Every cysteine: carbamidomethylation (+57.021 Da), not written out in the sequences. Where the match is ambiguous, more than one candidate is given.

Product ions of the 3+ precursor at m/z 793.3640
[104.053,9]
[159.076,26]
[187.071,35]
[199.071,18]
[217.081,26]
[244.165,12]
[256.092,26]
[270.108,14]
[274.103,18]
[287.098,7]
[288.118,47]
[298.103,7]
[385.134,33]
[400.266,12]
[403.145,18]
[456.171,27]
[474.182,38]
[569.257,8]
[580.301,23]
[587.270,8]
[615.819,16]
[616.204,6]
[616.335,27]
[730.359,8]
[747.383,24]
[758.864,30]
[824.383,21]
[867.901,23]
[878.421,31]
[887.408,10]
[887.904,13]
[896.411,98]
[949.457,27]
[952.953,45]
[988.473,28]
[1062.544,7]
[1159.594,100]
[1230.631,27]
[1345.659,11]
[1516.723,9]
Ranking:
- DASEALGSMGNDAPLAMMSERPK (99%)
Precursor error: -0.4 ppm
Intensity explained: 99%
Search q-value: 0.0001
Stretches of unproven order: D1-A2, S19-E20, P22-K23
Fragment annotation:
104.053,immonium M
159.076,a2
187.071,b2
199.071,internal SE-H2O
217.081,internal SE
244.165,y2
256.092,b3-H2O
270.108,internal ASE-H2O
274.103,b3
287.098,internal GND
288.118,internal ASE
385.134,b4-H2O
400.266,y3
403.145,b4
456.171,b5-H2O
474.182,b5
569.257,b6-H2O
580.301,y10++
587.270,b6
615.819,y11++
616.335,y5
730.359,y13++
747.383,y6
758.864,y14++
824.383,y15++
867.901,y16++
878.421,y7
887.408,y17-H2O++
887.904,y17-NH3++
896.411,y17++
949.457,y8
952.953,y18++
988.473,y19++
1062.544,y9
1159.594,y10
1230.631,y11
1345.659,y12
1516.723,y14

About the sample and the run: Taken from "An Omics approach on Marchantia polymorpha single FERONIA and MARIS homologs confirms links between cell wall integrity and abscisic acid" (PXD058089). Organism: Marchantia polymorpha. Digestion was done with trypsin. Recorded with HCD fragmentation (instrument: Q Exactive Plus).